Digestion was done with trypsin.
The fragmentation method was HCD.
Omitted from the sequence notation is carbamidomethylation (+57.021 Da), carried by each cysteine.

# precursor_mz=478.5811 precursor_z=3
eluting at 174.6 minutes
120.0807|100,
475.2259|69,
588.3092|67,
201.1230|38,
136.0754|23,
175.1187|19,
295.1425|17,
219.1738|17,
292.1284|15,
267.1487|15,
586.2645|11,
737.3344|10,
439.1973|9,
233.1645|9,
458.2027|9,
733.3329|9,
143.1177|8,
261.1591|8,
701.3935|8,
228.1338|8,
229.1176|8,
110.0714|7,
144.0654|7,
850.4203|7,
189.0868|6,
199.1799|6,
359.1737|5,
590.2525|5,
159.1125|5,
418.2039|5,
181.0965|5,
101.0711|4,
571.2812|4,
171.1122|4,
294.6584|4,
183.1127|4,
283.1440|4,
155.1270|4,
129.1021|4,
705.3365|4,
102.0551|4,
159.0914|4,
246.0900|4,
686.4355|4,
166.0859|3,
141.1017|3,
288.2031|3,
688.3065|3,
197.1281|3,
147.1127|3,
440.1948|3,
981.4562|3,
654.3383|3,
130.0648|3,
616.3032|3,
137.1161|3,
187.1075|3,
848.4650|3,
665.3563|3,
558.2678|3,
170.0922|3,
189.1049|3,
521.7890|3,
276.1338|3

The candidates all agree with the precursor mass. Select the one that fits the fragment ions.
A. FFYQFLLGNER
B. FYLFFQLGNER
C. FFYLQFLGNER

A
b and y ions matched in the spectrum: 11 for A, 6 for B and 8 for C.

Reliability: almost certain
Annotated peaks:
m/z 101.0711: Imm-Q
m/z 102.0551: Imm-E
m/z 120.0807: Imm-F
m/z 136.0754: Imm-Y
m/z 143.1177: internal LG-CO
m/z 171.1122: internal LG
m/z 175.1187: y(1)
m/z 233.1645: internal FL-CO
m/z 261.1591: internal FL
m/z 267.1487: a(2)
m/z 276.1338: internal QF
m/z 292.1284: internal YQ
m/z 294.6584: y(5)^2+
m/z 295.1425: b(2)
m/z 418.2039: y(3)
m/z 439.1973: internal FYQ
m/z 440.1948: b(3)-H2O
m/z 458.2027: b(3)
m/z 475.2259: y(4)
m/z 558.2678: a(4)
m/z 571.2812: y(5)-NH3
m/z 586.2645: b(4)
m/z 588.3092: y(5)
m/z 701.3935: y(6)
m/z 705.3365: a(5)
m/z 733.3329: b(5)
m/z 848.4650: y(7)